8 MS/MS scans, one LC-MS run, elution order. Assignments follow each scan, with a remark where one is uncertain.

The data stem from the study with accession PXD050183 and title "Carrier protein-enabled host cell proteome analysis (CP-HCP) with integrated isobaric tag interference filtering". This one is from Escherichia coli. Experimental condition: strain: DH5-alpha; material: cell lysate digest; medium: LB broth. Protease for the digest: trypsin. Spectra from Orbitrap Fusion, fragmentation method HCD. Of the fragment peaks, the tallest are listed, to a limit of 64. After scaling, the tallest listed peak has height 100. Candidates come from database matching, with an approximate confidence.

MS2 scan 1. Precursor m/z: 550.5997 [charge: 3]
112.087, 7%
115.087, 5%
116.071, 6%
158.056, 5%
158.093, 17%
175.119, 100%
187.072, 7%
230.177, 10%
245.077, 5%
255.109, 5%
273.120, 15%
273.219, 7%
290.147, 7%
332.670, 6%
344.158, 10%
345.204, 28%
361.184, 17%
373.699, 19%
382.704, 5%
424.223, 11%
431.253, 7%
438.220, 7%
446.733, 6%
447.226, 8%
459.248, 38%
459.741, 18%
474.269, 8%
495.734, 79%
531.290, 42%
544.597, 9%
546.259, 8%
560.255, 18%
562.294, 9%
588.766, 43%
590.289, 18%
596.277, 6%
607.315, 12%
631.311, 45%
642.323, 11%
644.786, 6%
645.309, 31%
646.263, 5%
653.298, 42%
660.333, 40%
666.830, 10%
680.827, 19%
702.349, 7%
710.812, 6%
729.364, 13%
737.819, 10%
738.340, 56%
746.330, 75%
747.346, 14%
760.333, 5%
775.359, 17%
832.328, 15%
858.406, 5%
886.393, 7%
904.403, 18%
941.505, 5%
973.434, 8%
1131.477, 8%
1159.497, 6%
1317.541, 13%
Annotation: none
Leading candidate: unidentified

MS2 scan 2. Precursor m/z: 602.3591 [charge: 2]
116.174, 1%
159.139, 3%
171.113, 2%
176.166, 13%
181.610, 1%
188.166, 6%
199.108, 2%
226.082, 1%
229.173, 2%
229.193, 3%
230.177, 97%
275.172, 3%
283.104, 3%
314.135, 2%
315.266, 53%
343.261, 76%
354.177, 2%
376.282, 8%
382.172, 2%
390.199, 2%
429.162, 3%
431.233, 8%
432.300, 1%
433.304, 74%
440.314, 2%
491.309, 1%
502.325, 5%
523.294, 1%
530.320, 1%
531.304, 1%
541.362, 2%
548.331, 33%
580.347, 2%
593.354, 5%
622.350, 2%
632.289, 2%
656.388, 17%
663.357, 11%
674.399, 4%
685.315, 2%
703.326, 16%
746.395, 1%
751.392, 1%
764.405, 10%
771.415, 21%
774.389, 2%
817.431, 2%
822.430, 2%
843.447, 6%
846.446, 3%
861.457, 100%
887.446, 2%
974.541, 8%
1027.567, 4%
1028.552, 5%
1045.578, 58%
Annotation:
376.282,y1
433.304,y2
548.331,y3
663.357,y4
764.405,y5
861.457,y6
431.233,y6^2
343.261,b1
440.314,b2
541.362,b3
656.388,b4
771.415,b5
530.320,y3-H2O
531.304,y3-NH3
746.395,y5-H2O
843.447,y6-H2O
315.266,a1
593.354,parent-H2O^2
171.113,internal PT-CO
199.108,internal PT
Leading candidate: [+229.1629]-IPTDDGK[+229.1629] (0.60); or [+229.1629]-IPDTDGK[+229.1629] (0.05); or other (0.35)

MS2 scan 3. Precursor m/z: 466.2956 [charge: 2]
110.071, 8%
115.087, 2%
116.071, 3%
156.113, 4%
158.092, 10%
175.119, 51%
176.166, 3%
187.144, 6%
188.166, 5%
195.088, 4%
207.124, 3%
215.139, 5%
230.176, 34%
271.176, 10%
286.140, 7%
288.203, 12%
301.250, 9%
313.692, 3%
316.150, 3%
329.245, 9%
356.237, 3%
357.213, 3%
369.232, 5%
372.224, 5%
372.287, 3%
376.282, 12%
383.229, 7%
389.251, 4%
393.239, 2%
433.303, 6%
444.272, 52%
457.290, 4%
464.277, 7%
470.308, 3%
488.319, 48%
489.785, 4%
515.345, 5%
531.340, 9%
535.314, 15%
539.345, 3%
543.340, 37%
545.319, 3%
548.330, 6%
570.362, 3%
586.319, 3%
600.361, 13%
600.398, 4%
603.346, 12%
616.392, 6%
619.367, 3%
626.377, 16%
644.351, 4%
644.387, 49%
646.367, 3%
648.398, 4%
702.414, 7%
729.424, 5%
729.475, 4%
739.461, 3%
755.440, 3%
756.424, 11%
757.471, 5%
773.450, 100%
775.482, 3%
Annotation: none
Leading candidate: no reliable match

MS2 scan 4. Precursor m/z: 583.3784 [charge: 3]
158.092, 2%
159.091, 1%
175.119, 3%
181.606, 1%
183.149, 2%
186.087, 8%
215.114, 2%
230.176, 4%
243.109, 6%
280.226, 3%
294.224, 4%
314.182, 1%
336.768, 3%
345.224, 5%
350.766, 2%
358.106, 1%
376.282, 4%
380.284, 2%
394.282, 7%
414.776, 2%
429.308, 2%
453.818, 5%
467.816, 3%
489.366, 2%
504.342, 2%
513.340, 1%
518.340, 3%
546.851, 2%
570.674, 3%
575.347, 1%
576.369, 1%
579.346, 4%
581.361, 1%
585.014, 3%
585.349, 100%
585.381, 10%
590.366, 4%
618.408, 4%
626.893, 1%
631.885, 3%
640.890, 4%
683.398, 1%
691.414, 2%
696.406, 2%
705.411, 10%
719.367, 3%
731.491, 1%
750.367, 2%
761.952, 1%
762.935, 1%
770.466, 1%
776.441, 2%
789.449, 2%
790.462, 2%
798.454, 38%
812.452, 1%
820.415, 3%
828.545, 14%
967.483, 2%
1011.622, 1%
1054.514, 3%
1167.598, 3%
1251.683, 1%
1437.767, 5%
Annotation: none
Leading candidate: not identified

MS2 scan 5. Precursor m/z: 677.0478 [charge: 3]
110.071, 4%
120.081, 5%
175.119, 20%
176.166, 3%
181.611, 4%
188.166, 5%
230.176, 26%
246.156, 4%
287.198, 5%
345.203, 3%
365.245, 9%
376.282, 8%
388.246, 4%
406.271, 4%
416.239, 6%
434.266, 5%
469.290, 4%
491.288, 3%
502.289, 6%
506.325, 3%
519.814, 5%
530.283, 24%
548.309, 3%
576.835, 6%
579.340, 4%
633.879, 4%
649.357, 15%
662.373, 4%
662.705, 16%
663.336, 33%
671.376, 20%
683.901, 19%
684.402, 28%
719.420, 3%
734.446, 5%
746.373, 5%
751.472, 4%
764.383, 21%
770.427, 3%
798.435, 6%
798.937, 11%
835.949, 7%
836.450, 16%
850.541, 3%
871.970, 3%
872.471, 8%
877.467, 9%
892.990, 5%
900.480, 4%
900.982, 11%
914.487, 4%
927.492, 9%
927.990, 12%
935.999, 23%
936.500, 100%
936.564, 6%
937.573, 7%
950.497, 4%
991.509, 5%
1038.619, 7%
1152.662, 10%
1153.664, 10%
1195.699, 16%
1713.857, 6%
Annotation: none
Leading candidate: no peptide assigned

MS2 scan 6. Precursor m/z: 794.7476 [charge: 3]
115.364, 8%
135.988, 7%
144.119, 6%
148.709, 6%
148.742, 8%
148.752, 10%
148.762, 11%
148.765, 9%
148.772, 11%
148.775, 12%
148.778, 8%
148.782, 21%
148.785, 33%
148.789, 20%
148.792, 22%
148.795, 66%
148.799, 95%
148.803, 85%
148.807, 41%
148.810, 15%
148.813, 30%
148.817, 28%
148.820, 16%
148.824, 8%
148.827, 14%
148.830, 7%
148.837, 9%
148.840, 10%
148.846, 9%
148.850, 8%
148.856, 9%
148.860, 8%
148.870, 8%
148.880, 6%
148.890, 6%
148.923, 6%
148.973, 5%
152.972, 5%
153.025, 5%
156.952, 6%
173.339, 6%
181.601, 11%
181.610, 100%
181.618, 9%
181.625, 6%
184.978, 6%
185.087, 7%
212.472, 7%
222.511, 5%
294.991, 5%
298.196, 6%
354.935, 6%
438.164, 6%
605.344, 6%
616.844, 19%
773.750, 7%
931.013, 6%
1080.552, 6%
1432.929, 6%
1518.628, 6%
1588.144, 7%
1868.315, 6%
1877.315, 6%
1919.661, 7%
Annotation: none
Leading candidate: none found

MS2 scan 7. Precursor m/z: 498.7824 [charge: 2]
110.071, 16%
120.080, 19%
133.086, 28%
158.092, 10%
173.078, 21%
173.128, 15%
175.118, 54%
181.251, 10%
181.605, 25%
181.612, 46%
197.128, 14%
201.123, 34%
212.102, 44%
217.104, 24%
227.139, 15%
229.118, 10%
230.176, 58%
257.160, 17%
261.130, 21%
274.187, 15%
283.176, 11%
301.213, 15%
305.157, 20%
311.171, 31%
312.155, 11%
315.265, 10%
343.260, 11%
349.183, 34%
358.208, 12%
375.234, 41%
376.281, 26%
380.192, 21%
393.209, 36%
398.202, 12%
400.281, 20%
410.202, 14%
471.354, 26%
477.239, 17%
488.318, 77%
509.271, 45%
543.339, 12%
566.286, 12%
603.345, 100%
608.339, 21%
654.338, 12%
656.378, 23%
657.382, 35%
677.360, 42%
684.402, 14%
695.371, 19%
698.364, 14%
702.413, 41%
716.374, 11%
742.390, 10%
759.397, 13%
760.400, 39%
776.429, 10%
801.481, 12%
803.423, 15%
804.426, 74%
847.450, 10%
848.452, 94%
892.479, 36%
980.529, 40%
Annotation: none
Leading candidate: no peptide assigned

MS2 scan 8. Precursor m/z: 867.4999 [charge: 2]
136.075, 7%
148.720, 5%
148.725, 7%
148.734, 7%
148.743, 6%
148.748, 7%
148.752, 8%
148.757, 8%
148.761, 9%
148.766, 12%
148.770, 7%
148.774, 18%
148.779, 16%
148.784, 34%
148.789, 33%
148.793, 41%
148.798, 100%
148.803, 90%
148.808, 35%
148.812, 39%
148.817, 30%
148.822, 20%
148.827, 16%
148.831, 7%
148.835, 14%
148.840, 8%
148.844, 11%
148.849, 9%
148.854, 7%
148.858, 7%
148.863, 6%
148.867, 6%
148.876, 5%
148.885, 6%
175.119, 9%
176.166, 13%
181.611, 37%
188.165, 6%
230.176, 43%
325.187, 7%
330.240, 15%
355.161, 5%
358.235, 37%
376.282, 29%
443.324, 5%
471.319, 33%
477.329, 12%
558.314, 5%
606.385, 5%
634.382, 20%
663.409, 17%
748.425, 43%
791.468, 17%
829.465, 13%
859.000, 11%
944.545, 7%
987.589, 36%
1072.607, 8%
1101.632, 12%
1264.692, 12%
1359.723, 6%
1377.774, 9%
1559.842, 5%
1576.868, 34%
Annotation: none
Leading candidate: no confident match